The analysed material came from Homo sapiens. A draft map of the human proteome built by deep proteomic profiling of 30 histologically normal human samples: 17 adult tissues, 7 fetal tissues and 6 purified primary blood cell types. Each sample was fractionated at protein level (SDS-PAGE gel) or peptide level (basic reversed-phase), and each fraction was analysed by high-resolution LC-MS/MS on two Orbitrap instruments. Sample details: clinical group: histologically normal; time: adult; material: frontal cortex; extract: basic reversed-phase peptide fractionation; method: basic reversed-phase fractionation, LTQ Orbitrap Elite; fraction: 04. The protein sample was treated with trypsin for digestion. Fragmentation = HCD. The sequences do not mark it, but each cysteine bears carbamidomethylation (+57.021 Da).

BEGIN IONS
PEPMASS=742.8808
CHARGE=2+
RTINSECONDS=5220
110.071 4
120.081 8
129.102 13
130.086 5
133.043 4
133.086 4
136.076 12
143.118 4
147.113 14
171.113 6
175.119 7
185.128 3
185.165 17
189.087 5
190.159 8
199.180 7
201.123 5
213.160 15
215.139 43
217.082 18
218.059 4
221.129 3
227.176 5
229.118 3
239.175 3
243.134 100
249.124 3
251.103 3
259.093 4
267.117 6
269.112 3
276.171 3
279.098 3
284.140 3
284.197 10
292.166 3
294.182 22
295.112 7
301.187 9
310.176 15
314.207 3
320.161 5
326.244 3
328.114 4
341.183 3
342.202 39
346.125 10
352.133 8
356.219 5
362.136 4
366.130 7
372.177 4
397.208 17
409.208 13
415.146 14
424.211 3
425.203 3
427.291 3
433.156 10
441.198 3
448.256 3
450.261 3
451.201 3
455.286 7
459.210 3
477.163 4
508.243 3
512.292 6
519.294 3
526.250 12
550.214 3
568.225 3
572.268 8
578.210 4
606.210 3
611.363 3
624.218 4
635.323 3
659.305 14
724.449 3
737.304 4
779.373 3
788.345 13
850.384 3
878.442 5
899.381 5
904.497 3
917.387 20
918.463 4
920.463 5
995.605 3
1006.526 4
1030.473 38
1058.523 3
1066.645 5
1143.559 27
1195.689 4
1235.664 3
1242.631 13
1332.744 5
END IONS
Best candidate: LEVIIEESYDFK
Probability: 0.99
Molecular formula: C69H105N13O23; Calculated mass: 1483.7446 Da; Intensity explained: 65%; Cleavages seen: 10 of 11; Source protein: Sodium/calcium exchanger 2 (SLC8A2, Q9UPR5); Organism: Homo sapiens; Residues whose order the peaks leave open: L1-E2
Peak annotations: 120.081 is imm F; 129.102 is y1-H2O; 130.086 is y1-NH3; 136.076 is imm Y; 147.113 is y1; 185.165 is internal VI-CO; 189.087 is internal ES-CO; 199.180 is internal II-CO; 201.123 is internal EV-CO; 213.160 is internal VI; 215.139 is a2; 217.082 is internal ES; 227.176 is internal II; 229.118 is internal EV; 243.134 is b2; 251.103 is internal SY; 259.093 is internal EE; 276.171 is y2-H2O; 279.098 is internal YD; 294.182 is y2; 314.207 is a3; 326.244 is internal VII; 328.114 is internal EES-H2O; 342.202 is b3; 346.125 is internal EES; 356.219 is internal IIE; 366.130 is internal SYD; 372.177 is internal IEE; 409.208 is y3; 427.291 is a4; 455.286 is b4; 459.210 is internal IEES; 572.268 is y4; 659.305 is y5; 788.345 is y6; 899.381 is y7-H2O; 917.387 is y7; 1030.473 is y8; 1143.559 is y9; 1242.631 is y10